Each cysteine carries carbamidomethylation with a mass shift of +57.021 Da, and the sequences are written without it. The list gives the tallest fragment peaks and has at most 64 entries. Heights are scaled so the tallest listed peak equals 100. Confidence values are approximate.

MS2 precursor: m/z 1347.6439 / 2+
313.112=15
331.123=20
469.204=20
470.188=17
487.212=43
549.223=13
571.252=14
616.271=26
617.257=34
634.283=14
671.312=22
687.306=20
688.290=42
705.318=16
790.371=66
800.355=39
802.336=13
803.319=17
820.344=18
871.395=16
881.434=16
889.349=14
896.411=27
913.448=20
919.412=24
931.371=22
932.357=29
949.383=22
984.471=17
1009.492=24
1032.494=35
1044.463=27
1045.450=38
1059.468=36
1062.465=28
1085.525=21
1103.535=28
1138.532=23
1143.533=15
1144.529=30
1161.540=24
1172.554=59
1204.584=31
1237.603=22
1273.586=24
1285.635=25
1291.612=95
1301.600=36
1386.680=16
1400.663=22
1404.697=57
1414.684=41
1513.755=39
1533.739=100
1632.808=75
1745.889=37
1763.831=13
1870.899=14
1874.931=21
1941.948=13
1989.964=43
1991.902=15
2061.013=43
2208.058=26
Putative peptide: GVDNTFADELVELSTALEHQEYIT
Conf.: 99%
PTMs: none
Mass error: +0.9 ppm
Share of listed intensity explained: 66%
Bonds covered: 15 of 23
Organism: Homo sapiens
Peak identities: y13 1533.739, y11 1291.612, y14 1632.808, y6 790.371, y12 1404.697, y17 1989.964, b5 487.212, y18 2061.013, b7-NH3 688.290, b10-NH3 1045.450, y15 1745.889, y8 1032.494, b6-NH3 617.257, y10 1204.584, b9-NH3 932.357, b10 1062.465, y9 1103.535, b10-H2O 1044.463, y19 2208.058, b6-H2O 616.271, b11 1161.540, y7 919.412, b9 949.383, b9-H2O 931.371, b20++ 1085.525, y16 1874.931, internal-DNT 331.123, b7-H2O 687.306, b5-H2O 469.204, b8 820.344, b5-NH3 470.188, b8-NH3 803.319, y12-H2O 1386.680, b7 705.318, internal-DNT-H2O 313.112, b11-H2O 1143.533, b6 634.283, b8-H2O 802.336

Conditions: Organism: Homo sapiens. Recorded for this sample: material: colon mucosal biopsy (sigmoid colon); clinical group: healthy; treatment: RNAlater; time: 0 min before stabilization; method: label-free nanoLC-MS/MS, Q Exactive Plus, positive HCD. Which fragmentation method? HCD.